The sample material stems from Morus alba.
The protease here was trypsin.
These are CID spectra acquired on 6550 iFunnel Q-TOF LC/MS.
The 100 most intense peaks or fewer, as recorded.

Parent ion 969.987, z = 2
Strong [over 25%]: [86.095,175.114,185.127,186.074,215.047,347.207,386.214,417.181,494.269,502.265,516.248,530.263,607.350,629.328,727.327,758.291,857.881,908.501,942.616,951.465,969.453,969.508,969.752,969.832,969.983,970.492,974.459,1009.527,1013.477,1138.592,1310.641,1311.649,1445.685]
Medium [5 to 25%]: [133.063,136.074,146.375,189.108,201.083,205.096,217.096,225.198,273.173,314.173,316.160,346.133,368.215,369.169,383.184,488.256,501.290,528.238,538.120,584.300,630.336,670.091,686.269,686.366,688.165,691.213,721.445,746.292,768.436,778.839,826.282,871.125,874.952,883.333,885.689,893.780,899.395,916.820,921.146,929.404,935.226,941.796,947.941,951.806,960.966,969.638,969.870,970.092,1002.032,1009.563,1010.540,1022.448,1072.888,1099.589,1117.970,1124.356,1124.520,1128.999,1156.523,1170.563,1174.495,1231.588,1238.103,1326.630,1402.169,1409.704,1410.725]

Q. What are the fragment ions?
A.
347.207  y3
494.269  y4
607.350  y5
908.501  y8
1009.563  y9
1138.592  y10
1310.641  y12
1409.704  y13
185.127  b2
314.173  b3
417.181  b4
530.263  b5
629.328  b6
686.366  b7
1445.685  b14
1013.477  b10-H2O
502.265  a5
960.966  precursor-H2O++
969.983  precursor++
86.095  immonium L/I
630.336  b6 iso1
970.492  precursor++ iso1
1311.649  y12 iso1

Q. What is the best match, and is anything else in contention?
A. IAECLVGDETGMIIFTAR
Confidence: 99%

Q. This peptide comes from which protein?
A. Single-stranded DNA binding protein Ssb-like OB fold domain-containing protein (L484_027775, W9RCR1, Morus notabilis), residues 54 to 71.

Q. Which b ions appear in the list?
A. b2, b3, b4, b5, b6, b7 and b14.

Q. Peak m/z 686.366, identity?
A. m/z: 686.366 | Ion: b7 | Description: the first 7 residues (IAECLVG), charge 1+